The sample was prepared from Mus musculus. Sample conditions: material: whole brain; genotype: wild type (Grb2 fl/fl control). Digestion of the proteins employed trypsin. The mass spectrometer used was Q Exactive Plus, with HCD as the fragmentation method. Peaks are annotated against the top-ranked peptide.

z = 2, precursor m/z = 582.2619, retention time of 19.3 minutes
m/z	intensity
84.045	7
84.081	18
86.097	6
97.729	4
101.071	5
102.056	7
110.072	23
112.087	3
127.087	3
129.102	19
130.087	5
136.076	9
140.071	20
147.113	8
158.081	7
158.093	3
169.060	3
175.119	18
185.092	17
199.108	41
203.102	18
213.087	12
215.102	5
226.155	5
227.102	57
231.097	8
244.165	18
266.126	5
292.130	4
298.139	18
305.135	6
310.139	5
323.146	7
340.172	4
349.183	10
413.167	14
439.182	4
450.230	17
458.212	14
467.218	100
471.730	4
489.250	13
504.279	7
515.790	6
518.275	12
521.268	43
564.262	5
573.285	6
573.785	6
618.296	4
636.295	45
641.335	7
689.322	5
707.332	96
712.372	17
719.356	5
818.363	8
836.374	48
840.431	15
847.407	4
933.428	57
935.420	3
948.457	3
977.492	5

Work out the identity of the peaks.
175.119: y1+ | 349.183: y3+ | 450.230: y4+ | 521.268: y5+ | 636.295: y6+ | 707.332: y7+ | 836.374: y8+ | 933.428: y9+ | 467.218: y9++ | 231.097: b2+ | 158.093: y1-NH3+ | 689.322: y7-H2O+ | 818.363: y8-H2O+ | 458.212: y9-H2O++ | 213.087: b2-H2O+ | 310.139: b3-H2O+ | 439.182: b4-H2O+ | 102.056: a1+ | 203.102: a2+ | 199.108: internal TP | 227.102: internal PE | 298.139: internal PEA | 413.167: internal PEAD | 84.045: imm E-H2O | 112.087: imm R-NH3

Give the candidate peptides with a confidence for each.
ETPEADATSSR - firm, 99%

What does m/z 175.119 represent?
The m/z 175.119 peak is y1+, meaning the last residue (R), charge 1+.

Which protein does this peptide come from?
C-Jun-amino-terminal kinase-interacting protein 3 (Mapk8ip3, Q9ESN9), residues 763 to 773 (shared; other genes: 1).

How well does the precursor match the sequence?
The deviation from the calculated m/z of 582.2624 is -0.8 ppm.

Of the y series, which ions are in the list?
y1, y3, y4, y5, y6, y7, y8 and y9.